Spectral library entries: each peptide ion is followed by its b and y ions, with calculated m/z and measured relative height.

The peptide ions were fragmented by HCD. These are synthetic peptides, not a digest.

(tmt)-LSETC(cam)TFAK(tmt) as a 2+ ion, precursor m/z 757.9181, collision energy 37
376.276[100.00] (y1),
343.254[96.00] (b1),
1172.582[77.00] (y8),
447.313[74.02] (y2),
559.329[71.00] (b3),
594.381[52.00] (y3),
921.455[52.00] (b6),
956.507[49.00] (y6),
430.286[46.00] (b2),
1068.523[46.00] (b7),
695.429[42.99] (y4),
820.407[41.99] (b5),
855.460[40.99] (y5),
660.377[36.01] (b4),
1139.560[35.01] (b8),
1085.550[21.00] (y7)

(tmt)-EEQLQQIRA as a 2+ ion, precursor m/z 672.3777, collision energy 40
616.314[100.00] (b3),
729.398[60.01] (b4),
985.543[52.00] (y8),
857.457[50.00] (b5),
488.255[39.99] (b2),
359.213[32.01] (b1),
856.500[26.00] (y7),
627.854[16.00] (b8++),
728.441[13.00] (y6),
246.156[12.00] (y2),
615.357[10.00] (y5),
1098.599[8.00] (b7),
487.299[7.00] (y4)

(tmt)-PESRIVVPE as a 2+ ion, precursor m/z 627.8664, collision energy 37
245.113[100.00] (y2),
456.279[63.62] (b6++),
505.813[43.19] (b7++),
799.467[31.81] (y7),
350.203[29.54] (b4++),
1010.620[27.27] (b7),
911.551[20.46] (b6),
406.745[13.64] (b5++),
554.340[9.09] (b8++),
344.182[4.54] (y3),
543.298[4.54] (b3),
699.399[4.54] (b4),
812.483[4.54] (b5),
928.510[4.54] (y8),
148.060[2.27] (y1),
712.435[2.27] (y6)

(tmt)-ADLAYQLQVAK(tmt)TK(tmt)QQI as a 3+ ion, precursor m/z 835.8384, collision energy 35
416.234[100.00] (b2),
600.355[81.40] (b4),
830.495[58.15] (b11++),
891.477[44.19] (b6),
763.419[39.53] (b5),
529.318[34.89] (b3),
846.525[27.91] (y5),
301.207[23.25] (b1),
637.913[20.94] (y7++),
1004.561[18.60] (b7),
1045.641[18.60] (y14++),
687.448[16.28] (y8++),
745.477[16.28] (y4),
808.019[16.28] (y10++),
1274.820[16.28] (y7),
602.395[13.95] (y6++),
751.477[13.95] (y9++),
872.048[11.63] (y11++),
953.580[11.63] (y12++),
1132.620[11.63] (b8),
989.099[9.30] (y13++),
1203.782[9.30] (y6),
881.019[6.98] (b12++),
1103.154[6.98] (y15++),
1231.688[6.98] (b9),
1373.888[6.98] (y8),
1059.648[2.33] (b13++),
1302.725[2.33] (b10),
1501.947[2.33] (y9)

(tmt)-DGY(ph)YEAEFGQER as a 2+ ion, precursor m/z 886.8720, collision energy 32
345.197[100.00] (b1),
1428.547[34.01] (y11),
175.119[18.01] (y1),
636.310[15.00] (y5),
836.390[10.00] (y7),
1137.434[10.00] (b7),
937.354[9.00] (b5),
489.242[6.00] (y4),
765.353[4.00] (y6),
1008.391[4.00] (b6),
1284.502[4.00] (b8),
304.162[3.00] (y2),
808.312[3.00] (b4),
1598.625[3.00] (b11),
402.219[2.00] (b2),
645.248[2.00] (b3),
965.432[2.00] (y8),
1128.496[2.00] (y9),
432.220[1.00] (y3),
1341.524[1.00] (b9),
1469.582[1.00] (b10)

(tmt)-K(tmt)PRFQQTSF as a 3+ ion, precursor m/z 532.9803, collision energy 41
166.086[100.00] (y1),
558.358[49.00] (b5++),
1010.505[32.01] (y8),
494.329[30.00] (b4++),
622.387[29.00] (b6++),
253.118[28.00] (y2),
294.218[27.00] (b1++),
420.795[25.00] (b3++),
587.428[21.00] (b1),
672.911[14.00] (b7++)

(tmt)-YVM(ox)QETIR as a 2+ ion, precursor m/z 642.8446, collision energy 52
175.119[100.00] (y1),
393.234[79.98] (b1),
492.302[52.98] (b2),
288.203[21.00] (y2),
389.251[21.00] (y3),
646.352[7.00] (y5),
518.293[6.00] (y4),
639.337[3.00] (b3)

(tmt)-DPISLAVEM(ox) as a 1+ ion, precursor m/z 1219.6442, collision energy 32
826.487[100.00] (b6),
345.197[60.01] (b1),
755.450[56.01] (b5),
925.556[52.98] (b7),
642.366[45.00] (b4),
555.334[33.01] (b3),
1054.598[30.00] (b8),
442.250[10.00] (b2),
875.454[3.00] (y8),
295.096[2.00] (y2),
166.053[1.00] (y1),
394.164[1.00] (y3),
465.201[1.00] (y4)

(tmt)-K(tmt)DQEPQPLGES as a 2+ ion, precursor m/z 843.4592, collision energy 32
592.837[100.00] (b6++),
502.251[40.99] (y5),
697.906[30.00] (b8++),
1184.668[18.99] (b6),
790.938[18.01] (b10++),
959.556[17.00] (b4),
726.417[15.00] (b9++),
641.364[14.00] (b7++),
702.455[14.00] (b2),
528.808[13.00] (b5++),
727.362[6.00] (y7),
587.428[5.00] (b1),
830.514[4.00] (b3),
405.198[3.00] (y4),
292.114[2.00] (y3),
1056.609[2.00] (b5)